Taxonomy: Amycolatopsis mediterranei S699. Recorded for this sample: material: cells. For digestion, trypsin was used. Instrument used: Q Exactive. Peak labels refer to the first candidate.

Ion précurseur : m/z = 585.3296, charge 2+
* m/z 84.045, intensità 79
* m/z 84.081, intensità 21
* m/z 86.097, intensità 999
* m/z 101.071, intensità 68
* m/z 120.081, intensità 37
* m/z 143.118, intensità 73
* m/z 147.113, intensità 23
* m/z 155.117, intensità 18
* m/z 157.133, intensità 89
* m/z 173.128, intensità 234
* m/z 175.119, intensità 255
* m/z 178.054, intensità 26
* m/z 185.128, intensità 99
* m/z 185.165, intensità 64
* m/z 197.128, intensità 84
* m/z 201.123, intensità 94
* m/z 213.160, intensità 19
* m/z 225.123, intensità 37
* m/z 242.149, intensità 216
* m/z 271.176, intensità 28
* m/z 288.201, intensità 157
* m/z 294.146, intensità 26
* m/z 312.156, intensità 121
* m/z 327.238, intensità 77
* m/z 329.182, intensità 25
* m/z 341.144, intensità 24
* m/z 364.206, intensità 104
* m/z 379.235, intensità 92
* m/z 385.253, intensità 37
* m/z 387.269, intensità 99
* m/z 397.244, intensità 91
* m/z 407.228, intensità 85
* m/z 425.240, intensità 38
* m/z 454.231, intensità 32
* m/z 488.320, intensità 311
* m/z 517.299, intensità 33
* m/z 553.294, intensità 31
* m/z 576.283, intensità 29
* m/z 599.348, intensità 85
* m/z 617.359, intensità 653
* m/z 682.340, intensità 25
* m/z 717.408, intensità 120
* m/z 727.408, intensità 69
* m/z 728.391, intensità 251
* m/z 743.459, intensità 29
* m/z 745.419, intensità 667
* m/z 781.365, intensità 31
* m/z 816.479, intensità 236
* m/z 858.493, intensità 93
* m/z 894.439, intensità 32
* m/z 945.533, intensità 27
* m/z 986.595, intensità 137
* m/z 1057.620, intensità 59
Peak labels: y1 +R 175.119 | y2 +L 288.201 | y3 +V 387.269 | y4 +T 488.320 | y5 +E 617.359 | y6 +Q 745.419 | y7 +L 858.493 | y8 +S 945.533 | b2 +(-17.03)-QL 225.123 | b3 +S 312.156 | b4 +L 425.240 | b5 +Q 553.294 | b6 +E 682.340 | y2-NH3 271.176 | y5-H2O 599.348 | y6-H2O 727.408 | y6-NH3 728.391 | y6-H2O²⁺ 364.206 | b3-H2O 294.146 | b4-H2O 407.228 | a1 84.045 | a2 197.128 | a4 397.244 | int(LS-CO) 173.128 | int(VL-CO) 185.165 | int(LS) 201.123 | int(VL) 213.160 | int(SLQ) 329.182 | immonium L/I 86.097 | immonium Q 101.071
Hits:
1. (-17.03)-QLSLQETVLR	secure, 99%
Elemental formula: C51H88N14O17 | Calculated mass: 1168.6452 Da | Intensity explained: 76% | Taxon: Amycolatopsis mediterranei
Further peaks fit a co-eluting peptide: LAGIVSIGDVVK [z=2] - y1 147.113 | b2 185.128 | b3 242.149 | y5 517.299 | y7 717.408 | y8 816.479 | y11 1057.620